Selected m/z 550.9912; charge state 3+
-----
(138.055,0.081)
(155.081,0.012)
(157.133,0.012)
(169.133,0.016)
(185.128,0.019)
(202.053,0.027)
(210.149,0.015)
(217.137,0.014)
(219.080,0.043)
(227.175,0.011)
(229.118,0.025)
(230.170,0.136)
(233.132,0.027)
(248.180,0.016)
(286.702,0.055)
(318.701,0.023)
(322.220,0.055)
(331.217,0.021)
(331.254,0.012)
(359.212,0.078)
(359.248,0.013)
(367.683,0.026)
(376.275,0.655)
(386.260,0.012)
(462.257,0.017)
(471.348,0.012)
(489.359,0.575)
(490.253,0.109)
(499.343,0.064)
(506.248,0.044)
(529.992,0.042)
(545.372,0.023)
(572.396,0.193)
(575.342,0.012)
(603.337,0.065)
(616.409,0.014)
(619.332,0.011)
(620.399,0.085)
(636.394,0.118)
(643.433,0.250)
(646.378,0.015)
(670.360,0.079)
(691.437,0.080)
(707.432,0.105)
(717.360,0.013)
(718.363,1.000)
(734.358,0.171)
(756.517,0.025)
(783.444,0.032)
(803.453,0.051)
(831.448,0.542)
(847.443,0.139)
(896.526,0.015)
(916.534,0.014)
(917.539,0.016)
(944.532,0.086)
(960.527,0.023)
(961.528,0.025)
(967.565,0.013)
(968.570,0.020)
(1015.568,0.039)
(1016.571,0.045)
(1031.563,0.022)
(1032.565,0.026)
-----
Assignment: (tmt)-EMLDLLAM(ox)LK(tmt)
Match probability: 85%
Alternatives: (tmt)-EM(ox)LDLLAMLK(tmt) [15%]
The doubt is over which residue is modified.
Mods: a TMT 6/10/11-plex tag on the N-terminus, oxidation on M8 and a TMT 6/10/11-plex tag on K10
Calculated mass: 1649.9502 Da
Precursor error: +1.0 ppm
Backbone bonds with an ion: 9 of 9
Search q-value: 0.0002
Fragment assignments (first sequence):
-----
(138.055,0.081) [?]
(155.081,0.012) [?]
(157.133,0.012) [internal LA-CO]
(169.133,0.016) [?]
(185.128,0.019) [internal LA]
(202.053,0.027) [?]
(210.149,0.015) [?]
(217.137,0.014) [?]
(219.080,0.043) [internal AM(ox)]
(227.175,0.011) [internal LL]
(229.118,0.025) [internal LD]
(230.170,0.136) [cleaved tag]
(233.132,0.027) [?]
(248.180,0.016) [?]
(286.702,0.055) [y(3)-CH4SO^2]
(318.701,0.023) [y(3)^2]
(322.220,0.055) [?]
(331.217,0.021) [a(1)]
(331.254,0.012) [?]
(359.212,0.078) [b(1)]
(359.248,0.013) [y(1)-NH3]
(367.683,0.026) [?]
(376.275,0.655) [y(1)]
(386.260,0.012) [?]
(462.257,0.017) [a(2)]
(471.348,0.012) [y(2)-H2O]
(489.359,0.575) [y(2)]
(490.253,0.109) [b(2)]
(499.343,0.064) [?]
(506.248,0.044) [?]
(529.992,0.042) [?]
(545.372,0.023) [?]
(572.396,0.193) [y(3)-CH4SO]
(575.342,0.012) [a(3)]
(603.337,0.065) [b(3)]
(616.409,0.014) [?]
(619.332,0.011) [?]
(620.399,0.085) [?]
(636.394,0.118) [y(3)]
(643.433,0.250) [y(4)-CH4SO]
(646.378,0.015) [?]
(670.360,0.079) [?]
(691.437,0.080) [?]
(707.432,0.105) [y(4)]
(717.360,0.013) [?]
(718.363,1.000) [b(4)]
(734.358,0.171) [?]
(756.517,0.025) [y(5)-CH4SO]
(783.444,0.032) [?]
(803.453,0.051) [a(5)]
(831.448,0.542) [b(5)]
(847.443,0.139) [?]
(896.526,0.015) [?]
(916.534,0.014) [a(6)]
(917.539,0.016) [a(6) 13C]
(944.532,0.086) [b(6)]
(960.527,0.023) [?]
(961.528,0.025) [?]
(967.565,0.013) [?]
(968.570,0.020) [?]
(1015.568,0.039) [b(7)]
(1016.571,0.045) [b(7) 13C]
(1031.563,0.022) [?]
(1032.565,0.026) [?]
-----

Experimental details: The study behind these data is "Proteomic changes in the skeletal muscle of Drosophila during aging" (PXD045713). The sample originates from Drosophila melanogaster. The sample: run type: fraction series; strain: w1118; material: thorax (skeletal muscle), male; mixed conditions: age 1 week and 8 weeks; fraction: 13. Protease used: trypsin. Mass spectrometer Orbitrap Fusion, fragmentation HCD.